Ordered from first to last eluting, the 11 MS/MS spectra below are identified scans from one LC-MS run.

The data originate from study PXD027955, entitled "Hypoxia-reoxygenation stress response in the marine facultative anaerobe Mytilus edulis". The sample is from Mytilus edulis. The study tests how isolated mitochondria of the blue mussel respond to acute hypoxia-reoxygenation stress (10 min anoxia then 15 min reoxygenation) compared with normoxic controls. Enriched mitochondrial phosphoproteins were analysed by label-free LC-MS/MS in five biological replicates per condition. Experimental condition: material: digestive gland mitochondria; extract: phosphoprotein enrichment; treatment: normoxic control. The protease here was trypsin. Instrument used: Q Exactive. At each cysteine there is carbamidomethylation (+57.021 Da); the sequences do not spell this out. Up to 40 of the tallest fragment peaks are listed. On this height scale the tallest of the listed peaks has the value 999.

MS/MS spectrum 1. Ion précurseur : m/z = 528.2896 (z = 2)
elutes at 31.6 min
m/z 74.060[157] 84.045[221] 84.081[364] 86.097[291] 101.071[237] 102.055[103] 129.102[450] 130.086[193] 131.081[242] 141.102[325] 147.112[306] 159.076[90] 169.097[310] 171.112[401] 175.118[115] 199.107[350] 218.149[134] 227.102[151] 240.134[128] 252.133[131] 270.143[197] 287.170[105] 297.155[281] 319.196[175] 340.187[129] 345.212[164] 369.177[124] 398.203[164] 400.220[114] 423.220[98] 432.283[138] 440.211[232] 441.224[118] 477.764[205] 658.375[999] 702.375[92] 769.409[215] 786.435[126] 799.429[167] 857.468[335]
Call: TPAQPELTAK
Reliability: confident
Cleavages seen: 8 of 9
From protein: Alkylglycerone-phosphate synthase (MEDL_44639, A0A8S3TNK3)
Residues: 104-113
Taxon: Mytilus edulis
Fragment assignments: 74.060: a1 | 84.045: imm E-H2O | 84.081: imm K-NH3 | 86.097: imm L/I | 101.071: imm Q | 102.055: imm E | 129.102: y1-H2O | 130.086: y1-NH3 | 141.102: internal PA-CO | 147.112: y1 | 169.097: internal PA | 171.112: a2 | 199.107: b2 | 218.149: y2 | 227.102: internal PE | 252.133: b3-H2O | 270.143: b3 | 297.155: internal PAQ | 319.196: y3 | 340.187: internal PEL | 398.203: b4 | 432.283: y4 | 477.764: y9++ | 658.375: y6 | 769.409: y7-NH3 | 786.435: y7 | 857.468: y8

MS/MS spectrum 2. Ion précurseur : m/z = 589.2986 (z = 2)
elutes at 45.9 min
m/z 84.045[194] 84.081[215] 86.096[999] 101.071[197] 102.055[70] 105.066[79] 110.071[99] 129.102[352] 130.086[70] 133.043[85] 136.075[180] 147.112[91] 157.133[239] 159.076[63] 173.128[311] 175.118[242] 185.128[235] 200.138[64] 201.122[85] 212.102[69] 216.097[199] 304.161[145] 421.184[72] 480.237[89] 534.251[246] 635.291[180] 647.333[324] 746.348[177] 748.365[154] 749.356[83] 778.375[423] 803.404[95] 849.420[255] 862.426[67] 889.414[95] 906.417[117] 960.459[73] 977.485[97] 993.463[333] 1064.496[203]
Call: IASQMITEER
Reliability: confident
Cleavages seen: 7 of 9
From protein: COP9 signalosome complex subunit 4 (MEDL_24758, A0A8S3RWI4)
Residues: 851-860
Taxon: Mytilus edulis
Fragment assignments: 84.045: imm E-H2O | 86.096: imm L/I | 101.071: imm Q | 102.055: imm E | 157.133: a2 | 159.076: internal AS | 175.118: y1 | 185.128: b2 | 216.097: internal SQ | 304.161: y2 | 534.251: y4 | 647.333: y5 | 778.375: y6 | 993.463: y8 | 1064.496: y9

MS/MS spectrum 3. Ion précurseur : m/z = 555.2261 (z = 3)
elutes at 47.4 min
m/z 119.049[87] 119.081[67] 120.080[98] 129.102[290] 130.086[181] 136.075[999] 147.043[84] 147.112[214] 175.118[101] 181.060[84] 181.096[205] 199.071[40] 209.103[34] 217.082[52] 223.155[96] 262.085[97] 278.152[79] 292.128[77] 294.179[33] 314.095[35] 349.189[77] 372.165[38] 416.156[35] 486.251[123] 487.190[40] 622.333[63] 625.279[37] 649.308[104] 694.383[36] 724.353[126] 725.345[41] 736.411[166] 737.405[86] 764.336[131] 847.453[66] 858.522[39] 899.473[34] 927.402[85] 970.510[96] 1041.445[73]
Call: YQDSENYDYHAMK
Reliability: confident
Cleavages seen: 9 of 12
From protein: Uncharacterized protein (MEDL_40995, A0A8S3T8K3)
Residues: 168-180
Taxon: Mytilus edulis
Fragment assignments: 129.102: y1-H2O | 130.086: y1-NH3 | 136.075: imm Y | 147.112: y1 | 199.071: internal SE-H2O | 209.103: internal HA | 217.082: internal SE | 278.152: y2 | 292.128: b2 | 349.189: y3 | 372.165: internal YHA | 416.156: internal DYH | 486.251: y4 | 487.190: internal DYHA | 649.308: y5 | 764.336: y6 | 927.402: y7 | 1041.445: y8

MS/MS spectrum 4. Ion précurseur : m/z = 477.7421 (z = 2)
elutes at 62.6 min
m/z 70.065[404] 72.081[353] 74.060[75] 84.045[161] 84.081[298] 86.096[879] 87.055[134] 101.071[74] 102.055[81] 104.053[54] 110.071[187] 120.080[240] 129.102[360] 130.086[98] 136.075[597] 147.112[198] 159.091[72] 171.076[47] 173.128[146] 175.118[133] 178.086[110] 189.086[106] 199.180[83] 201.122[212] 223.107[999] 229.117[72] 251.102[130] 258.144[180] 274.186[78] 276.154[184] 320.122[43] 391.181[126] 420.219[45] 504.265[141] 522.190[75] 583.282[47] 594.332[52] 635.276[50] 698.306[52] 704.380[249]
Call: SYSILDEK
Reliability: confident
Cleavages seen: 5 of 7
From protein: DDAH (MEDL_20043, A0A8S3RFL5)
Residues: 242-249
Taxon: Mytilus edulis
Fragment assignments: 84.045: imm E-H2O | 84.081: imm K-NH3 | 86.096: imm L/I | 102.055: imm E | 129.102: y1-H2O | 130.086: y1-NH3 | 136.075: imm Y | 147.112: y1 | 173.128: internal SI-CO | 201.122: internal SI | 223.107: a2 | 229.117: internal LD | 251.102: b2 | 258.144: y2-H2O | 276.154: y2 | 320.122: b3-H2O | 391.181: y3 | 504.265: y4 | 704.380: y6

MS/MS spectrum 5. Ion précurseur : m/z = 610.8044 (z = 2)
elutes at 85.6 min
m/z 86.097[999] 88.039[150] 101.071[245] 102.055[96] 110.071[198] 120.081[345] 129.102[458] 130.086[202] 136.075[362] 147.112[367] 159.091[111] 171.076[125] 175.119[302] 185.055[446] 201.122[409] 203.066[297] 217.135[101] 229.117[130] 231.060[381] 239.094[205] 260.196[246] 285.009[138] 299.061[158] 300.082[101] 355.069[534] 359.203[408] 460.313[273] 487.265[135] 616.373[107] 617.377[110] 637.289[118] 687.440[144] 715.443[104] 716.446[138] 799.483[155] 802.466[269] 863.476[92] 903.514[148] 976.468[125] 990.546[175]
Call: DDSTDNISILK
Reliability: confident
Cleavages seen: 7 of 10
Fragment assignments: 86.097: imm L/I | 88.039: a1 | 129.102: y1-H2O | 130.086: y1-NH3 | 147.112: y1 | 201.122: internal IS | 203.066: a2 | 231.060: b2 | 260.196: y2 | 300.082: b3-H2O | 460.313: y4 | 487.265: y9-NH3++ | 687.440: y6 | 802.466: y7 | 903.514: y8 | 990.546: y9

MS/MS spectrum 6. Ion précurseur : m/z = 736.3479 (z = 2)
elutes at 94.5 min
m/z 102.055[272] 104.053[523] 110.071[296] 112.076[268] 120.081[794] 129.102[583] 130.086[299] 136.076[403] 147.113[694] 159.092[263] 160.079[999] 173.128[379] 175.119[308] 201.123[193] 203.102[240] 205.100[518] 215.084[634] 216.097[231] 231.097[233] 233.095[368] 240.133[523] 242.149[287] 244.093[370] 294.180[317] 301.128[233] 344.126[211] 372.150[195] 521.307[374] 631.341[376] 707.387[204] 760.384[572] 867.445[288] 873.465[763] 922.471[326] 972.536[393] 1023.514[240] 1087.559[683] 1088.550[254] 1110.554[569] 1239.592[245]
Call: MTESTNTWNIFK
Reliability: confident
Cleavages seen: 8 of 11
From protein: Uncharacterized protein (MEDL_51380, A0A8S3UDI1)
Residues: 1573-1584
Taxon: Mytilus edulis
Fragment assignments: 102.055: imm E | 104.053: imm M | 120.081: imm F | 129.102: y1-H2O | 130.086: y1-NH3 | 147.113: y1 | 159.092: imm W | 203.102: internal TE-CO | 205.100: a2 | 215.084: b2-H2O | 216.097: internal TN | 231.097: internal TE | 233.095: b2 | 294.180: y2 | 301.128: internal WN | 344.126: b3-H2O | 521.307: y4 | 707.387: y5 | 922.471: y7 | 1023.514: y8 | 1110.554: y9 | 1239.592: y10
Likely also present: GSLQDVLENEQIK/2 at m/z 736.88, with 631.341: y5 | 760.384: y6 | 873.465: y7 | 972.536: y8 | 1087.559: y9

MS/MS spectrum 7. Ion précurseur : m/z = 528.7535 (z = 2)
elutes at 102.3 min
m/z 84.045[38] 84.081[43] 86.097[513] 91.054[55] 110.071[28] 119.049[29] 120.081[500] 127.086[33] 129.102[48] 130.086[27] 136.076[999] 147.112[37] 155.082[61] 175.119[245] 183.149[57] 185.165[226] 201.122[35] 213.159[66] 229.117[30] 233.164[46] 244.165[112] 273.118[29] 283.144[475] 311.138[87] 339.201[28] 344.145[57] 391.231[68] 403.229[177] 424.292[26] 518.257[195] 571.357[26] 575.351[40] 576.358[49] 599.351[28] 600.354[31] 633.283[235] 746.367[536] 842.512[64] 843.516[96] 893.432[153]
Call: YFLDDLDR
Reliability: confident
Cleavages seen: 6 of 7
From protein: GNAO (MEDL_18185, A0A8S3RAD4)
Residues: 155-162
Taxon: Mytilus edulis
Fragment assignments: 86.097: imm L/I | 120.081: imm F | 136.076: imm Y | 175.119: y1 | 201.122: internal LD-CO | 229.117: internal LD | 273.118: y2-NH3 | 283.144: a2 | 311.138: b2 | 344.145: internal LDD | 403.229: y3 | 518.257: y4 | 633.283: y5 | 746.367: y6 | 893.432: y7

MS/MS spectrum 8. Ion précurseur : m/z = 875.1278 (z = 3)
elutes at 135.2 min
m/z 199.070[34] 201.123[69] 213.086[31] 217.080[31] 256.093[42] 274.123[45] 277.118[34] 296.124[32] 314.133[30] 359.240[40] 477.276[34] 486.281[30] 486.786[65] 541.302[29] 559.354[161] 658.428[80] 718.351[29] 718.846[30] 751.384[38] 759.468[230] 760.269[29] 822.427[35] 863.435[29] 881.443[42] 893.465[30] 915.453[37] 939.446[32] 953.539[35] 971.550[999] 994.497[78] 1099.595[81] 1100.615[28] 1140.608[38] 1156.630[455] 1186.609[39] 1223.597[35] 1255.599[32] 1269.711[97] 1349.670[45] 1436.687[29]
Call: VTFEYAGISGESLLGQPDTVSIIAR
Reliability: probable
Cleavages seen: 10 of 24
From protein: Transmembrane protein 43 (MEDL_10933, A0A8S3QMJ4)
Residues: 248-272
Taxon: Mytilus edulis
Fragment assignments: 199.070: internal ES-H2O | 201.123: b2 | 213.086: internal PD | 217.080: internal ES | 277.118: internal FE | 296.124: internal PDT-H2O | 314.133: internal PDT | 359.240: y3 | 477.276: y9-H2O++ | 486.281: y9++ | 541.302: y10-H2O++ | 559.354: y5 | 658.428: y6 | 759.468: y7 | 863.435: b8-H2O | 881.443: b8 | 953.539: y9-H2O | 971.550: y9 | 1099.595: y10 | 1156.630: y11 | 1269.711: y12

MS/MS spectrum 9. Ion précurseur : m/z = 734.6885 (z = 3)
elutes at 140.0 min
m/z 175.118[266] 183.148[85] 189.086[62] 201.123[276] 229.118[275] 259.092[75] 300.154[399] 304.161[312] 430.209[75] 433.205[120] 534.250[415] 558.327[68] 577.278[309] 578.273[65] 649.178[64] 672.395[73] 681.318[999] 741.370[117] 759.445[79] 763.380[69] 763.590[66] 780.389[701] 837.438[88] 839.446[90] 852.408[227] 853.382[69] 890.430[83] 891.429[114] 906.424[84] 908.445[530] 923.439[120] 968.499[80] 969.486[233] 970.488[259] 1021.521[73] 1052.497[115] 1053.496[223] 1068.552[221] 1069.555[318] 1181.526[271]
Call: FPAFNFQAEELQVFTEER
Reliability: confident
Cleavages seen: 11 of 17
From protein: ATPeF0F6 (MEDL_19909, A0A8S3R897)
Residues: 296-313
Taxon: Mytilus edulis
Fragment assignments: 175.118: y1 | 259.092: internal EE | 304.161: y2 | 430.209: internal PAFN | 433.205: y3 | 534.250: y4 | 577.278: b5 | 681.318: y5 | 780.389: y6 | 852.408: b7 | 890.430: y7-H2O | 891.429: y7-NH3 | 908.445: y7 | 923.439: b8 | 1021.521: y8 | 1181.526: b10

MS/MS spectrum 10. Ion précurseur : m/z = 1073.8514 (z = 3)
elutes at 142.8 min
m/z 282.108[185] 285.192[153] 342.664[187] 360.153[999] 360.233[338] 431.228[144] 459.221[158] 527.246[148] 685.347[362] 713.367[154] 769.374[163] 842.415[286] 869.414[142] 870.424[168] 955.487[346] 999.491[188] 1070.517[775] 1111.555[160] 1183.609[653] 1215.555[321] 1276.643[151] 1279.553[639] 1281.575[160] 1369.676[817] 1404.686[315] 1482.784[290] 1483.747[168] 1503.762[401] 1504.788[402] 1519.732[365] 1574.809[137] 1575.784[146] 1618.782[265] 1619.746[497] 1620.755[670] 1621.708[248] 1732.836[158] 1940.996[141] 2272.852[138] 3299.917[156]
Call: NVDANM(ox)DKFDIPFDVIWLDIEHTDGKR
Reliability: probable
Cleavages seen: 9 of 26
From protein: Glucosidase II subunit alpha (MEDL_10364, A0A8S3QER1)
Residues: 382-408
Taxon: Mytilus edulis
Fragment assignments: 360.153: internal PFD | 360.233: y3 | 459.221: internal PFDV | 527.246: y9-NH3++ | 685.347: y11++ | 713.367: y6 | 842.415: y7 | 955.487: y8 | 1070.517: y9 | 1183.609: y10 | 1215.555: b11-CH4SO | 1279.553: b11 | 1369.676: y11 | 1482.784: y12 | 1621.708: b14-NH3 | 1940.996: y16

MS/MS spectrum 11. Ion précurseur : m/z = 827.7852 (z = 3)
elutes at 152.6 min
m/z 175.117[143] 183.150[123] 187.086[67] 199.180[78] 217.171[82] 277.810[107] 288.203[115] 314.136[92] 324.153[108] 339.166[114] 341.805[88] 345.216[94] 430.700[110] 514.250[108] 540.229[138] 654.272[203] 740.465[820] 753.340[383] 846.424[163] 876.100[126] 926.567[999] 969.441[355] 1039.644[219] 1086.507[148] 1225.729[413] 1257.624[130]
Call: GLPPESENVFSVWLVSPLLELR
Reliability: probable
Cleavages seen: 6 of 21
From protein: ABCG8 (MEDL_32609, A0A8S3SLC7)
Residues: 701-722
Taxon: Mytilus edulis
Fragment assignments: 175.117: y1 | 288.203: y2 | 314.136: internal PES | 324.153: internal PPE | 540.229: internal PPESE | 654.272: internal PPESEN | 740.465: y6 | 926.567: y8 | 1039.644: y9 | 1225.729: y10